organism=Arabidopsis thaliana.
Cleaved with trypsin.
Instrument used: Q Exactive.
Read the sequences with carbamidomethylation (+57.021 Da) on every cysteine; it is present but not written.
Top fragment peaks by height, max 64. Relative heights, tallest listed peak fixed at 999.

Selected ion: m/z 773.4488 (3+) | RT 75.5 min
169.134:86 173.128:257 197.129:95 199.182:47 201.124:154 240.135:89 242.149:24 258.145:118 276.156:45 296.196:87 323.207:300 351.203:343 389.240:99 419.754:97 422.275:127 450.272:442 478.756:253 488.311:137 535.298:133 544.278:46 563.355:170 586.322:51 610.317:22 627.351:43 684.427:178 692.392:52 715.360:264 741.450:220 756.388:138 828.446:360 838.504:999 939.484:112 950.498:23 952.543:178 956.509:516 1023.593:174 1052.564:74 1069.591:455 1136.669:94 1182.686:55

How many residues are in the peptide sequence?
A total of 21 residues.

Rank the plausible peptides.
SLEKQEIQLILANPGPVVIEK
ID confidence: 99%

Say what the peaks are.
y2 = 276.156 | y3 = 389.240 | y4 = 488.311 | y6 = 684.427 | y7 = 741.450 | y8 = 838.504 | y8(2+) = 419.754 | y9 = 952.543 | y10 = 1023.593 | y11 = 1136.669 | b2 = 201.124 | b5 = 586.322 | b6 = 715.360 | b7 = 828.446 | b8 = 956.509 | b8(2+) = 478.756 | b9 = 1069.591 | b9(2+) = 535.298 | b10 = 1182.686 | y2-H2O = 258.145 | b8-NH3 = 939.484 | b9-NH3 = 1052.564 | a2 = 173.128 | internal PV-CO = 169.134 | internal PV = 197.129 | internal IQ = 242.149 | internal PVV = 296.196 | internal PGPV = 351.203 | internal PGPVV = 450.272 | internal PGPVVI = 563.355

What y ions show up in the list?
y2, y3, y4, y6, y7, y8, y9, y10 and y11.

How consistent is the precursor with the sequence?
The theoretical value, m/z 773.4492, yields a relative error of -0.5 ppm.

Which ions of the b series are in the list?
b2, b5, b6, b7, b8, b9 and b10.